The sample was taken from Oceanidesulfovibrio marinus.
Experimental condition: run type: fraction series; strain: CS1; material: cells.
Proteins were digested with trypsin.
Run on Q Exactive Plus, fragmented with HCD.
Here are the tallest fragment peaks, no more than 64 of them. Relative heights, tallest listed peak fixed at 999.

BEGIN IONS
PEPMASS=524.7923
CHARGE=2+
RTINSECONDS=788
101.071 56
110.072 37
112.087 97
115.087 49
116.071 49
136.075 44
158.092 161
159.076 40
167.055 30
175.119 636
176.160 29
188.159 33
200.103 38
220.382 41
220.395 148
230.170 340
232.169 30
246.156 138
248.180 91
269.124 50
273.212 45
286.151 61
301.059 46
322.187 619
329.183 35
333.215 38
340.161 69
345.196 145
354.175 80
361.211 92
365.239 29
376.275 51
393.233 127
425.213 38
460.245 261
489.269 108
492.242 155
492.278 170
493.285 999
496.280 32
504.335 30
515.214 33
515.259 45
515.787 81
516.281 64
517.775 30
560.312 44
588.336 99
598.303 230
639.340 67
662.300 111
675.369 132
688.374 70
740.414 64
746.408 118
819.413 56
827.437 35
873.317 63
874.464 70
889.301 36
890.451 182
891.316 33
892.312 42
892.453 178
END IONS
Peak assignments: imm Q at 101.071, imm R-NH3 at 112.087, y1-NH3 at 158.092, y1 at 175.119, intact tag at 230.170, y2-NH3 at 286.151, a1 at 333.215, b1 at 361.211, b2 at 489.269, p-H2O++ at 515.787, p-NH3++ at 516.281, y5 at 560.312, b3 at 588.336, b4 at 675.369, y6 at 688.374, b5 at 746.408, b6 at 874.464
Plausible peptides: {"[+229.1629]-MQVSAQR": "very strong"}
PTMs: a TMT 6/10/11-plex tag on the N-terminus
Calculated monoisotopic mass: 1047.5698 Da
Precursor mass error: +0.2 ppm
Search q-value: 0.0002
Observed mass: 1047.570 Da
Residues whose order the peaks leave open: none